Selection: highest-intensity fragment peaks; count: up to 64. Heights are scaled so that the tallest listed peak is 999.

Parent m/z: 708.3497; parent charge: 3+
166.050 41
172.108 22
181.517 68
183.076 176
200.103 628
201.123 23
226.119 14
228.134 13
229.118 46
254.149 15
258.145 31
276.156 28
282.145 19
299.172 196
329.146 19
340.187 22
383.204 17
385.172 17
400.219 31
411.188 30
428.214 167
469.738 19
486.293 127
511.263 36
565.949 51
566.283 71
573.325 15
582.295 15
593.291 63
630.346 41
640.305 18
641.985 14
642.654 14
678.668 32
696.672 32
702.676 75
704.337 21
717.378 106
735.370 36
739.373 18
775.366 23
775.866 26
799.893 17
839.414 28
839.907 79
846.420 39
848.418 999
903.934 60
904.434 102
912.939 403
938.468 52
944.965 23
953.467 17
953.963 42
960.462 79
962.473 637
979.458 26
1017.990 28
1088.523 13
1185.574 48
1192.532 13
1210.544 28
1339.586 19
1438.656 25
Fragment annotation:
172.108: a2
183.076: b2-NH3
200.103: b2
201.123: int(VE-CO)
226.119: int(QP)
228.134: int(QV)
229.118: int(VE)
258.145: y2-H2O
276.156: y2
282.145: b3-NH3
299.172: b3
329.146: int(SGSP)
340.187: int(PLE)
383.204: int(PER)
400.219: a4
411.188: b4-NH3
428.214: b4
469.738: b8 2+
486.293: y4
511.263: int(PERQ)
573.325: y5
582.295: b10 2+
593.291: y11 2+
630.346: y6
641.985: y17 3+
702.676: prec-NH3 3+
717.378: y7
735.370: y13 2+
775.866: b14 2+
799.893: y14 2+
839.414: y15-H2O 2+
839.907: y15-NH3 2+
846.420: y8
848.418: y15 2+
903.934: y16-H2O 2+
904.434: y16-NH3 2+
912.939: y16 2+
938.468: b8
953.467: y17-H2O 2+
953.963: y17-NH3 2+
960.462: y9
962.473: y17 2+
1017.990: y18-NH3 2+
1088.523: y10
1185.574: y11
Suggested sequence: AQVEPERQPQNESGSPLEK, 99%
PTMs: none | Formula: C88H143N27O34 | Calculated mass: 2122.0291 Da | Cleavages seen: 14 of 18 | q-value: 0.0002 | From protein: Nephrocystin 3-like N-terminal domain-containing protein (CHLRE_12g512750v5, A0A2K3D2H6) | Species: Chlamydomonas reinhardtii | Measured neutral mass: 2122.027 Da | Residues whose order the peaks leave open: A1-Q2, R7-Q8, P16-L17, E18-K19

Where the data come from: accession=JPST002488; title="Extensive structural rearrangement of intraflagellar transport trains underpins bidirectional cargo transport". Sampled organism(s): Chlamydomonas reinhardtii. The proteins had been digested by trypsin. Data were collected on Orbitrap Eclipse.